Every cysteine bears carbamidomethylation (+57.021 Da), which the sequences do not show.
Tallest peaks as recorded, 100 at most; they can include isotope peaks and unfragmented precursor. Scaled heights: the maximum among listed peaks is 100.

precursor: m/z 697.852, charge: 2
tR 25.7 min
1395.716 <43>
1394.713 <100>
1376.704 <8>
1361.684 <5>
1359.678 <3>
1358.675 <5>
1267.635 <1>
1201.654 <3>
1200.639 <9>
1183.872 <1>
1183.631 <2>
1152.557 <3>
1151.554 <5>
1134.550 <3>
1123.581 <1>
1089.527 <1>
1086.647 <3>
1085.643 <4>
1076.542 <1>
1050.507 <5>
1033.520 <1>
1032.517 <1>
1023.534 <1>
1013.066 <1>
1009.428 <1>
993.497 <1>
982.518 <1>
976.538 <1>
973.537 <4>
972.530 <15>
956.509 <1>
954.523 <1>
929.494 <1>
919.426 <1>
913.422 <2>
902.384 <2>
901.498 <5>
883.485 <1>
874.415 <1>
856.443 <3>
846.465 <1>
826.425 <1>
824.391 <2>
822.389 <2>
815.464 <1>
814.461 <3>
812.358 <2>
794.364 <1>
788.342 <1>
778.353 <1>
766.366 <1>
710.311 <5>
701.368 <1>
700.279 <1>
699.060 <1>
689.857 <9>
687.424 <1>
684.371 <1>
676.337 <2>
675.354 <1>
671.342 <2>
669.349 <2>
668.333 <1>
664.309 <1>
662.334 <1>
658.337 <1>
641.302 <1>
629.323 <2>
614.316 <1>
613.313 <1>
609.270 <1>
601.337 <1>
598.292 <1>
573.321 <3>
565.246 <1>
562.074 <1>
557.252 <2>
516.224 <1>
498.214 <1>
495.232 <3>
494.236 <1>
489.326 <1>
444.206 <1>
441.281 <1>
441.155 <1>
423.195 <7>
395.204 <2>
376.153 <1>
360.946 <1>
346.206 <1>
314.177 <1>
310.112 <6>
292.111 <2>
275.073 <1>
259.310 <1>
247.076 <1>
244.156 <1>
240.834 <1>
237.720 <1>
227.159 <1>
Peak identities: 814.461 y7; 901.498 y8 +S; 972.530 y9 +A; 1200.639 y11 +DL; 669.349 y12²⁺ +H; 310.112 b3 +GHD; 423.195 b4 +L; 494.236 b5 +A; 710.311 b7 +SE; 1050.507 b10 +LNL; 1151.554 b11 +T; 883.485 y8-H2O; 954.523 y9-H2O; 1183.631 y11-NH3; 919.426 b9-H2O; 1032.517 b10-H2O; 1134.550 b11-NH3; 395.204 a4; 1394.713 prec; 444.206 SELN internal; 815.464 y7+i; 973.537 y9+i; 1033.520 b10-H2O+i; 1152.557 b11+i; 1395.716 prec+i
Putative peptide: GHDLASELNLTPK
P(correct): 90%
Not ruled out: none
PTMs: none; Formula: C60H99N17O21; Share of listed intensity explained: 66%; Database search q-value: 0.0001; Source protein: Major facilitator superfamily (MFS) profile domain-containing protein (PDIGIT_LOCUS7237, A0A9W4UH36); Protein positions: 89-101; Observed mass: 1393.689 Da

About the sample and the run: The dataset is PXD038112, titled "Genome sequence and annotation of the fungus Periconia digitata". Material from Periconia digitata was analysed. Recorded for this sample: strain: Y3 (CNCM I-4278); material: mycelium. enzyme=trypsin. Instrument: timsTOF Pro.